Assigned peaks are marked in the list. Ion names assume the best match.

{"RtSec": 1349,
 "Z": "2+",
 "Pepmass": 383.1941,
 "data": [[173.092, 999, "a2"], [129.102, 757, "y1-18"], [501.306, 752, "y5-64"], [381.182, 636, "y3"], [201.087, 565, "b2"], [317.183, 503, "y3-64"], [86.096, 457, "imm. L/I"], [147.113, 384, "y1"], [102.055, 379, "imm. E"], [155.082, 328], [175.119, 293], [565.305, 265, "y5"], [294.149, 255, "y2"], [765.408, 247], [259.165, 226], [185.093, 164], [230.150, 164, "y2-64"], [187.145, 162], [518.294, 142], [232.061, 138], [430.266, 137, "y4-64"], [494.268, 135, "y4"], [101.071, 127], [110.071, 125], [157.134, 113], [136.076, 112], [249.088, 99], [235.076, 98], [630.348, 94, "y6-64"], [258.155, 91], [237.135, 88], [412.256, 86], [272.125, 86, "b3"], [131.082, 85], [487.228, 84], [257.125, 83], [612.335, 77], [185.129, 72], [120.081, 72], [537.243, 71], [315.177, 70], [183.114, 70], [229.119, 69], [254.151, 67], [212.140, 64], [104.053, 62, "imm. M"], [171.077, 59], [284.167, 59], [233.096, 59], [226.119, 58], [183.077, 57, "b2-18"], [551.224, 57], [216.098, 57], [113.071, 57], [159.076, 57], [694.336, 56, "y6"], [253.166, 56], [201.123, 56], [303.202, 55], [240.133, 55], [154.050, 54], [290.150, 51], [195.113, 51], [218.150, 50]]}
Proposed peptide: AEAISM[Oxidation]K
Match confidence: 99%
Molecular formula: C31H56N8O12S; Explained intensity: 60%; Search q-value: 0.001

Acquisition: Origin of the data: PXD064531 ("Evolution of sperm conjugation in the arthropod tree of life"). The protease here was trypsin. Instrument used: Orbitrap Fusion Lumos.